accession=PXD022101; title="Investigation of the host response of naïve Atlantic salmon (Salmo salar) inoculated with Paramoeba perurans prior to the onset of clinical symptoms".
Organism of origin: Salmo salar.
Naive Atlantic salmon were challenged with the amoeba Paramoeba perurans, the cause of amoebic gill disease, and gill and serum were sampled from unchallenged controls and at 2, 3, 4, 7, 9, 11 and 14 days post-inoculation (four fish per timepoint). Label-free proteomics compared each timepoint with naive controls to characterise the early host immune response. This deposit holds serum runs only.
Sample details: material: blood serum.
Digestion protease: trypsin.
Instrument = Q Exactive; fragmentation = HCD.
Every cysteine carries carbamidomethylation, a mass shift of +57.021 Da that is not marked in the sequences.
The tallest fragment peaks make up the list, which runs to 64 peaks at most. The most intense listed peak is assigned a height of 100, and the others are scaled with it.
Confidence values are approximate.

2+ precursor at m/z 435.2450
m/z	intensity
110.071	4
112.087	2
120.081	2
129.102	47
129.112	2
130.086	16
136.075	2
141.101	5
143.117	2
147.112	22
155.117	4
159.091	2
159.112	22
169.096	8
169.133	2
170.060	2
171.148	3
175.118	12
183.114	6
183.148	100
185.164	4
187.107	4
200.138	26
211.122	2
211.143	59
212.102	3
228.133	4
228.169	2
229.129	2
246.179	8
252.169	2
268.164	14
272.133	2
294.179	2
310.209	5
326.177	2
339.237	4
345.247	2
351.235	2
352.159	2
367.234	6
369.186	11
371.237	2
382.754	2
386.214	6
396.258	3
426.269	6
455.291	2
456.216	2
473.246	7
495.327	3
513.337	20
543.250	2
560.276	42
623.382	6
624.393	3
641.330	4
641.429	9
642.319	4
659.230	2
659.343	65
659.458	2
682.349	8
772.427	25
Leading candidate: PLVSSPNR
Conf.: near certain
Molecular formula: C37H64N12O12; Theoretical neutral mass: 868.4767 Da; Error: -1.4 ppm; Explained intensity: 59%; Bond coverage: 6 of 7; Precursor neutral mass: 868.475 Da; Order not shown by the fragments: P6-N7
What each peak is: immonium R-NH3 (112.087), immonium R (129.112), VS-CO internal (159.112), VS-H2O internal (169.096), y1+ (175.118), a2+ (183.148), VS internal (187.107), b2+ (211.143), PN internal (212.102), y2-NH3+ (272.133), b3+ (310.209), y3-NH3+ (369.186), y3+ (386.214), y4-NH3+ (456.216), y4+ (473.246), y5-NH3+ (543.250), y5+ (560.276), y6-H2O+ (641.330), y6-NH3+ (642.319), y6+ (659.343), y7+ (772.427)